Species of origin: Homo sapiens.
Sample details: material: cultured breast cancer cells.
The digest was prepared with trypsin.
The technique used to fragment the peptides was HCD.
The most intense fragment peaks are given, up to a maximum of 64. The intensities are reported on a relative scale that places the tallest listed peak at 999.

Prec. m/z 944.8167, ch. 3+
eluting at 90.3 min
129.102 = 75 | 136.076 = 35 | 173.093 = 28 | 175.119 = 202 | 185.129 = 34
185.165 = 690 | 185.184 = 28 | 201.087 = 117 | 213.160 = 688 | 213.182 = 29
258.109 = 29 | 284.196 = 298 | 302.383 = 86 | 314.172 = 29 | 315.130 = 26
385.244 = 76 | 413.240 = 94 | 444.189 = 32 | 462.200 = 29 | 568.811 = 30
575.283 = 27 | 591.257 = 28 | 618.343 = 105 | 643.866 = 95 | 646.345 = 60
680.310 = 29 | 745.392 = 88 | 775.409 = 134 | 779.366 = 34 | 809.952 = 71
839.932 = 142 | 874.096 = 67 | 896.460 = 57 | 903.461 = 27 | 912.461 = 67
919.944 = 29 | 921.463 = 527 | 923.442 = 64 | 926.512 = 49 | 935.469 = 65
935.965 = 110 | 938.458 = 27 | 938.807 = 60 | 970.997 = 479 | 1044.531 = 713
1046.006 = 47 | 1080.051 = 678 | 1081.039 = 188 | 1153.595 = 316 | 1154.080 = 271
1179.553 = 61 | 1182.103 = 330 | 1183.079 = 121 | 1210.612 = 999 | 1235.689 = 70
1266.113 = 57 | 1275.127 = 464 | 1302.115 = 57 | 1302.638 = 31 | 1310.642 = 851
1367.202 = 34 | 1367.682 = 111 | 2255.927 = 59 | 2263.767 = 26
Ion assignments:
- 136.076: Y immonium
- 173.093: int AE-CO
- 175.119: y1
- 185.129: int LA
- 185.165: a2
- 201.087: int AE
- 213.160: b2
- 258.109: int AEG
- 284.196: b3
- 314.172: int LAE
- 315.130: int AQD
- 385.244: a4
- 413.240: b4
- 568.811: y10++
- 618.343: y11++
- 745.392: b8
- 775.409: y14++
- 839.932: y15++
- 874.096: y24+++
- 912.461: y16-H2O++
- 921.463: y16++
- 938.807: prec-H2O+++
- 970.997: y17++
- 1044.531: y18++
- 1080.051: y19++
- 1153.595: y20++
- 1182.103: y21++
- 1210.612: y22++
- 1235.689: y11
- 1266.113: y23-H2O++
- 1275.127: y23++
- 1310.642: y24++
Interpretation: VLAEGGFAFVYEAQDVGSGREYALKR
How sure: very strong, 99%
Close rivals: none
Modifications: none; Chemical formula: C128H194N34O39; Calculated monoisotopic mass: 2831.4242 Da; Observed mass: 2831.428 Da; Residues whose order the peaks leave open: V1-L2, A13-D15, G17-K25